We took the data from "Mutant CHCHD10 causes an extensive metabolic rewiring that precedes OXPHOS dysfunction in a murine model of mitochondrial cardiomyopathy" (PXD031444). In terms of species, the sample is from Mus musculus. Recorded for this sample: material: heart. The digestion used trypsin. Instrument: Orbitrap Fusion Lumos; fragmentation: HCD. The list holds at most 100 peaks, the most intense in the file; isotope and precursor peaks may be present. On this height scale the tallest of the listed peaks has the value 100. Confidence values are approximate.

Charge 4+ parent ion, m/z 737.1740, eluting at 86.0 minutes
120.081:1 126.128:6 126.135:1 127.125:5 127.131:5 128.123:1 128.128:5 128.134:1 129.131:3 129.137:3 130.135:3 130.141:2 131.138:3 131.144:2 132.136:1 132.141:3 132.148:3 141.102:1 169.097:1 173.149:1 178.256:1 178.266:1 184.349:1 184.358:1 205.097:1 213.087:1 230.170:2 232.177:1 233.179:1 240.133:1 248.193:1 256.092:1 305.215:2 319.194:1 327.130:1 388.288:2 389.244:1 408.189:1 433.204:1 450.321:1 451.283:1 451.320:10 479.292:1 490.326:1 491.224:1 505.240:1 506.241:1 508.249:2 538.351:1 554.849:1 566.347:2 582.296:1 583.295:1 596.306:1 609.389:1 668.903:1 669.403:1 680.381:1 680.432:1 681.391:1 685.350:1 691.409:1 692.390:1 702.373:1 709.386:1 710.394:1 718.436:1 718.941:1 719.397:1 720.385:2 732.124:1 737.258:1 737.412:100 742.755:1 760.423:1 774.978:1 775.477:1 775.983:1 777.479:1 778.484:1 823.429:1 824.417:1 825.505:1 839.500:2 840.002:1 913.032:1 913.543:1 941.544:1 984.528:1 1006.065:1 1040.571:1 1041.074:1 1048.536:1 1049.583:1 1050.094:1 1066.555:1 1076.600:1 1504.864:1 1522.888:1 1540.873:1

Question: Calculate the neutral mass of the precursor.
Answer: Subtract 1.00728 from the m/z and multiply the result by 4: 2944.667 Da.

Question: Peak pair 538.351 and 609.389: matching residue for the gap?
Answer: The two peaks differ by 71.038; this matches alanine (A), residue mass 71.037.

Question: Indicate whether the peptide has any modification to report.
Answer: Yes. Mods: a TMTpro tag on the N-terminus, a TMTpro tag on K3 and a TMTpro tag on K19.

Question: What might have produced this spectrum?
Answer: (+304.21)-LEK(+304.21)EIDVLEFGESAPAASK(+304.21)
How sure: high, 99%
Alternative assignments: none found

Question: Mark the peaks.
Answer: F immonium = 120.081; tag reporter = 126.128; tag reporter = 126.135; tag reporter = 127.125; tag reporter = 127.131; tag reporter = 128.123; tag reporter = 128.128; tag reporter = 128.134; tag reporter = 129.131; tag reporter = 129.137; tag reporter = 130.135; tag reporter = 130.141; tag reporter = 131.138; tag reporter = 131.144; tag reporter = 132.136; tag reporter = 132.141; tag reporter = 132.148; internal AP-CO = 141.102; internal AP = 169.097; internal FG = 205.097; internal APA = 240.133; intact tag = 305.215; y5^2 = 389.244; y1 = 451.320; b3^2 = 490.326; y2 = 538.351; b4^2 = 554.849; y3 = 609.389; b6^2 = 668.903; b6^2 13C = 669.403; y4 = 680.432; b7^2 = 718.436; b7^2 13C = 718.941; b8^2 = 774.978; b8^2 13C = 775.477; b8^2 13C2 = 775.983; y5 = 777.479; y5 13C = 778.484; b9^2 = 839.500; b9^2 13C = 840.002; b10^2 = 913.032; b11^2 = 941.544; b12^2 = 1006.065; b13-H2O^2 = 1040.571; b13-H2O^2 13C = 1041.074; b13^2 = 1049.583; b13^2 13C = 1050.094

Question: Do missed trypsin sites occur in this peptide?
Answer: 1 altogether: after K3.

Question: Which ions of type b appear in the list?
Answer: b3, b4, b6, b7, b8, b9, b10, b11, b12 and b13.

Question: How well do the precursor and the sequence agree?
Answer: From the calculated m/z, 737.1717, an error of +3.1 ppm follows.

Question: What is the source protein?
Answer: Paralemmin-1 (Palm, Q9Z0P4), residues 91 to 109.